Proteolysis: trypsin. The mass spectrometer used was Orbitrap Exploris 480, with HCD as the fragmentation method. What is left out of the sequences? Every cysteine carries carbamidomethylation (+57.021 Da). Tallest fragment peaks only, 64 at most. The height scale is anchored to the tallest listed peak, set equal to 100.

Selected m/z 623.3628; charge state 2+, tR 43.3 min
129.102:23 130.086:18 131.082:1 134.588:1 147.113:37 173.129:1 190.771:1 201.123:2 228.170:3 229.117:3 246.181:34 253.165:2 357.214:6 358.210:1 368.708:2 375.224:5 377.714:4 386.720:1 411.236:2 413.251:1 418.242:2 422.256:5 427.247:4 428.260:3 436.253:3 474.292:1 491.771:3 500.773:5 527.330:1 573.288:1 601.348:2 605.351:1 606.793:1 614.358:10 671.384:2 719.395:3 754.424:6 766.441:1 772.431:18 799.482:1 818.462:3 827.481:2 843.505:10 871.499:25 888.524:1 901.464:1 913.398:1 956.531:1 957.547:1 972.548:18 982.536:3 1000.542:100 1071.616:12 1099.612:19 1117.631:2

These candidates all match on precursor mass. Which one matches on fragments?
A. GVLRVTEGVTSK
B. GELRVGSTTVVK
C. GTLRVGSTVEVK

Candidate C. Matched b and y ions by option: 2 for A, 6 for B and 16 for C.

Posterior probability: 99%
Fragment assignments: 129.102 = y1-H2O, 130.086 = y1-NH3, 131.082 = a2, 147.113 = y1, 173.129 = int TV-CO, 201.123 = int TV, 228.170 = y2-H2O, 229.117 = int VE, 246.181 = y2, 357.214 = y3-H2O, 375.224 = y3, 377.714 = b8-H2O++, 386.720 = b8++, 411.236 = b4-NH3, 427.247 = b9-H2O++, 428.260 = b4, 436.253 = b9++, 474.292 = y4, 491.771 = b10-H2O++, 500.773 = b10++, 527.330 = b5, 614.358 = p-H2O++, 671.384 = b7, 719.395 = y7, 754.424 = b8-H2O, 772.431 = b8, 818.462 = y8, 843.505 = a9, 871.499 = b9, 972.548 = a10, 982.536 = b10-H2O, 1000.542 = b10, 1071.616 = a11, 1099.612 = b11